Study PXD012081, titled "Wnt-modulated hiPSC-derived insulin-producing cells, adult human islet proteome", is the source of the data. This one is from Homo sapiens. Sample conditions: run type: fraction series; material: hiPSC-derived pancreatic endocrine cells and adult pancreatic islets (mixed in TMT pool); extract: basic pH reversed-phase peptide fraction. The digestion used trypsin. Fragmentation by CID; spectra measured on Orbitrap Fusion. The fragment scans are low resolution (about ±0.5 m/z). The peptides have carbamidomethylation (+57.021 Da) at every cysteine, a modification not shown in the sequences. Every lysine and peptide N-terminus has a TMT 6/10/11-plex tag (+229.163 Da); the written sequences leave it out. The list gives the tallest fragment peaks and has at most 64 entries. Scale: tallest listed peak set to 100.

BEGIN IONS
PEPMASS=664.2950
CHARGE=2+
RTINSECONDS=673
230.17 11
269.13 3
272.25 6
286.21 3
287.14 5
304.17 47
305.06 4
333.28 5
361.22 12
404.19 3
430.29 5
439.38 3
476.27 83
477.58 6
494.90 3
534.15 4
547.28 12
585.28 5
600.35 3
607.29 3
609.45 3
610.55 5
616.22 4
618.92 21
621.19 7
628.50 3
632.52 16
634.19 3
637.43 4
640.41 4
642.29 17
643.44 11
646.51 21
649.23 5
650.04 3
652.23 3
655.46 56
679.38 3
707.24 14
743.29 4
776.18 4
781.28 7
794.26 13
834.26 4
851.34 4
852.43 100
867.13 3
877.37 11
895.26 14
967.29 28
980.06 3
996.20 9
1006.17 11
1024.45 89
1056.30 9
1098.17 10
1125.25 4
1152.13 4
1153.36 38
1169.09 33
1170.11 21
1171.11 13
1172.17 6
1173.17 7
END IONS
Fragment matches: 286.21: y2-H2O, 287.14: y2-NH3, 304.17: y2, 333.28: a1, 361.22: b1, 476.27: b2, 534.15: y4, 547.28: b3, 621.19: y5, 655.46: p-H2O^2, 679.38: a4, 707.24: b4, 776.18: b5-H2O, 781.28: y6, 794.26: b5, 834.26: y7-H2O, 852.43: y7, 877.37: b6-H2O, 895.26: b6, 967.29: y8, 1024.45: b7, 1153.36: b8
Rank 1: MDACSTEER (confidence 0.99)
Mods: only the fixed ones
Formula: C48[13C]4H87N14[15N]O21S2
Theoretical neutral mass: 1326.5747 Da
Precursor mass error: +0.6 ppm
Intensity explained: 64%
Backbone bonds with an ion: 8 of 8
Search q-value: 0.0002
Neutral mass: 1326.575 Da